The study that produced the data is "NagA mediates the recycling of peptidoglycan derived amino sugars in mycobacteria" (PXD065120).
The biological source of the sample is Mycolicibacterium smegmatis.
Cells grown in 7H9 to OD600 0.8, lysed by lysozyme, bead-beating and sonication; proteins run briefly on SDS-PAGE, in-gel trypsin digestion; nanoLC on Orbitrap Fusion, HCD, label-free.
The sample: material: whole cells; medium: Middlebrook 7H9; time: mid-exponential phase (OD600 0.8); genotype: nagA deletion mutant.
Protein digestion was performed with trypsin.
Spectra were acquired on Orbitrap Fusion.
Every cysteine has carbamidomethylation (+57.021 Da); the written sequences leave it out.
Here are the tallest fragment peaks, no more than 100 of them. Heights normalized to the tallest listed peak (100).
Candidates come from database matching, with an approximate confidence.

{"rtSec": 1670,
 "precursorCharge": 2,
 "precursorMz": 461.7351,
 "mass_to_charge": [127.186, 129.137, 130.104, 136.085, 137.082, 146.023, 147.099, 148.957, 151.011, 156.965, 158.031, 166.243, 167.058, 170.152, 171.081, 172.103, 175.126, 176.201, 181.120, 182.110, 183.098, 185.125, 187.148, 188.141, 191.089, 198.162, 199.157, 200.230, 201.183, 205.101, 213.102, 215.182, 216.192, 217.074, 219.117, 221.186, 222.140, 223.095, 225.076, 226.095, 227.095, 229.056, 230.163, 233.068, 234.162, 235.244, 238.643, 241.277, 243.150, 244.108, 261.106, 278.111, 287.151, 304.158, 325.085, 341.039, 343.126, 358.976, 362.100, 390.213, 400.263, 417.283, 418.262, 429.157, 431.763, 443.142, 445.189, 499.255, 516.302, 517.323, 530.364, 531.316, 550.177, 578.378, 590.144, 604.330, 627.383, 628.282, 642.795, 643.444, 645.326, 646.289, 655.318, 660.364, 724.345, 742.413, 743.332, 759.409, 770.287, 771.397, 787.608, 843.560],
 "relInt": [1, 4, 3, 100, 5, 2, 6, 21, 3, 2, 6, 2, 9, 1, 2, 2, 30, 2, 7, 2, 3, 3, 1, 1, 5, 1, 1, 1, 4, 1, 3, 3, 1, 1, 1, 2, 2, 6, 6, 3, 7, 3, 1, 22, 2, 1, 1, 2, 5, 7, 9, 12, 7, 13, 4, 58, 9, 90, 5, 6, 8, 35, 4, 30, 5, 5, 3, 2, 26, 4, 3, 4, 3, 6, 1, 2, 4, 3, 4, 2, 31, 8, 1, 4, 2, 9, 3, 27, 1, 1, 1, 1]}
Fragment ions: 278.111 is b2, 304.158 is y2, 516.302 is y4, 759.409 is y6
Peptide matches:
* YNEVLER (90%)
Mods: none; Molecular formula: C40H63N11O14; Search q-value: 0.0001; Protein: L-threonine dehydratase (ilvA, I7FDH8); Precursor neutral mass: 921.456 Da; Order not fixed by the main ion series: V4-L5, E6-R7